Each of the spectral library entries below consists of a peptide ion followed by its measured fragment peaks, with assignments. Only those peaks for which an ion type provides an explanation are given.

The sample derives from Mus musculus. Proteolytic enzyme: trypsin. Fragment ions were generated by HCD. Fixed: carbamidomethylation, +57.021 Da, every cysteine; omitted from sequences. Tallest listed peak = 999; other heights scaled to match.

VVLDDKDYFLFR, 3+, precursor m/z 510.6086
120.081 131 imm. F
136.076 196 imm. Y
171.150 999 a2
175.120 255 y1
199.146 254 b2
305.166 75 y2-NH3
322.192 120 y2
344.150 40 internal-LDD
359.160 66 internal-DDK
418.254 32 y3-NH3
435.278 184 y3
494.767 43 y7^2
552.285 52 y8^2
582.353 188 y4
745.415 335 y5
860.447 287 y6
Match probability: 99%